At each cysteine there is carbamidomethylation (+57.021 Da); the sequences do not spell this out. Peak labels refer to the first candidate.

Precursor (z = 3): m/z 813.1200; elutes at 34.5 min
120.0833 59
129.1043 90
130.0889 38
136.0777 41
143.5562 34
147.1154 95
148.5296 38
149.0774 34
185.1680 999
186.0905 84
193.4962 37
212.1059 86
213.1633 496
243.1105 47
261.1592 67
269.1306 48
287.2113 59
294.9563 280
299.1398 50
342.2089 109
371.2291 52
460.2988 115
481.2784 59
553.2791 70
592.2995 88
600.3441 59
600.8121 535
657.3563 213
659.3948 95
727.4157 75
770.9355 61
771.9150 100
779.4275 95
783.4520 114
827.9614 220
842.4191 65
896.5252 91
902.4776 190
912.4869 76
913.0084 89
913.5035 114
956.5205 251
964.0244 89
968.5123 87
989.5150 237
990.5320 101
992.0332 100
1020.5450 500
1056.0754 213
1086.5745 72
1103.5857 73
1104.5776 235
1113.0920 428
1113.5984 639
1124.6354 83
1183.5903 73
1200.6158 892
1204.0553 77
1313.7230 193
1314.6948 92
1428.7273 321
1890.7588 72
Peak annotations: 902.4776: y9 | 989.5150: y10 | 1103.5857: y11 | 1200.6158: y12 | 600.8121: y12²⁺ | 1313.7230: y13 | 657.3563: y13²⁺ | 1428.7273: y14 | 827.9614: y16²⁺ | 913.0084: y18²⁺ | 956.5205: y19²⁺ | 992.0332: y20²⁺ | 1020.5450: y21²⁺ | 1113.0920: y23²⁺ | 213.1633: b2 | 896.5252: b10 | 1124.6354: b12 | 1183.5903: y12-NH3 | 592.2995: y12-NH3²⁺ | 1104.5776: y23-NH3²⁺ | 185.1680: a2 | 243.1105: int. GQG | 371.2291: int. SAVL | 913.5035: y18²⁺+i | 1113.5984: y23²⁺+i
Rank 1: LVGQGASAVLLDLPNSGGEAQ[Deamidated]AKKL
Chance of being right: 90%
Runners-up: LVGQGASAVLLDLPN[Deamidated]SGGEAQAKKL [5%]
Localization is not certain.
Modifications: deamidation on Q21
Formula: C106H181N29O36
Precursor error: +6.5 ppm
Explained intensity: 70%
Taxon: Homo sapiens
Precursor neutral mass: 2436.338 Da
Order not shown by the fragments: L1-V2, G3-Q4, A8-V9, G17-L25

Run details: Taxon: Homo sapiens. Fragmentation was carried out by HCD.